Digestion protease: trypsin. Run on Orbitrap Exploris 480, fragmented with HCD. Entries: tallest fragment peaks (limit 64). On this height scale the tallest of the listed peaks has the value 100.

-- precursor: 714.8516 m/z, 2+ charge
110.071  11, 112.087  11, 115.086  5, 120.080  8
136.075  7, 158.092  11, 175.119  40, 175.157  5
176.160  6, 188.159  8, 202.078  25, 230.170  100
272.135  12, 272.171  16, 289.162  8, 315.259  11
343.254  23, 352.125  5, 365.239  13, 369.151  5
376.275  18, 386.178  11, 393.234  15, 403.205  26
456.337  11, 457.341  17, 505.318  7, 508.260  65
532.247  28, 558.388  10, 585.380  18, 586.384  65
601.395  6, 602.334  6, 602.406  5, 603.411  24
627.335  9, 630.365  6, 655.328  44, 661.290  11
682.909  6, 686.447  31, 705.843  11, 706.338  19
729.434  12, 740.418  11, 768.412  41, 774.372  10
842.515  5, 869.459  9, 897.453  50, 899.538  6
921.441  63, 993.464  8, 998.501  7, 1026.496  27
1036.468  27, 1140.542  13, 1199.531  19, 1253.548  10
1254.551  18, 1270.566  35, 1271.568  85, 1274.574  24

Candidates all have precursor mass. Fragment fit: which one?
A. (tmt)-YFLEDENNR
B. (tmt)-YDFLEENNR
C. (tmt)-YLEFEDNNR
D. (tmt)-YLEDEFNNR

Choice B ((tmt)-YDFLEENNR). Count the b and y ions that match: 9 for A, 15 for B, 7 for C and 7 for D.

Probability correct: 0.99
Identified fragments: 112.087 (Imm-R-NH3); 120.080 (Imm-F); 136.075 (Imm-Y); 158.092 (y1-NH3); 175.119 (y1); 230.170 (whole tag); 272.135 (y2-NH3); 289.162 (y2); 365.239 (a1); 386.178 (y3-NH3); 393.234 (b1); 403.205 (y3); 508.260 (b2); 532.247 (y4); 627.335 (a3); 655.328 (b3); 661.290 (y5); 705.843 (precursor-H2O++); 706.338 (precursor-NH3++); 740.418 (a4); 768.412 (b4); 774.372 (y6); 869.459 (a5); 897.453 (b5); 921.441 (y7); 998.501 (a6); 1026.496 (b6); 1036.468 (y8); 1140.542 (b7)